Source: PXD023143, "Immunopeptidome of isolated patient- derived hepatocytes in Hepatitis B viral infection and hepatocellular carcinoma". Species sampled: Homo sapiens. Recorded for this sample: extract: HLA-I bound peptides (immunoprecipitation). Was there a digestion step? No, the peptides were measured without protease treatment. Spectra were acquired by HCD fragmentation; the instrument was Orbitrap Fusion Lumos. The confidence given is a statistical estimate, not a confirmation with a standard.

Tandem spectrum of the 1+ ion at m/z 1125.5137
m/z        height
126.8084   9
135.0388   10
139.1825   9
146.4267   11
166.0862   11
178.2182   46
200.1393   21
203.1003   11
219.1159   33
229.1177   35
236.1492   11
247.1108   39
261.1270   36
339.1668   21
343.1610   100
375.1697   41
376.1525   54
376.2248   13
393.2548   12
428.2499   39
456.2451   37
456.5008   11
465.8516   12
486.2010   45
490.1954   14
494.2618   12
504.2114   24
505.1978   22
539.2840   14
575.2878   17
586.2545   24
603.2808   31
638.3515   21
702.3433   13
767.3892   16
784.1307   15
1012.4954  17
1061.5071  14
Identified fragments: y1 +F = 166.0862, b2 +VE = 229.1177, b3 +N = 343.1610, b4 +I = 456.2451, b5 +M(ox) = 603.2808, b6 +V = 702.3433, b5-CH4SO = 539.2840, b5-NH3 = 586.2545, b6-CH4SO = 638.3515, b7-CH4SO = 767.3892, a4 = 428.2499, a5 = 575.2878, precursor-CH4SO = 1061.5071, int. NIM(ox) = 375.1697, int. M(ox)VE = 376.1525, int. ENIM(ox) = 504.2114, int. M(ox)VEE = 505.1978
Proposed sequence: VENIM(ox)VEEF (confidence 0.99)
Elemental formula: C49H76N10O18S; Calculated monoisotopic mass: 1124.5060 Da; Explained intensity: 56%; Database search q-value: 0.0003; Protein's organism: Homo sapiens; Measured neutral mass: 1124.506 Da; Stretches of unproven order: V1-E2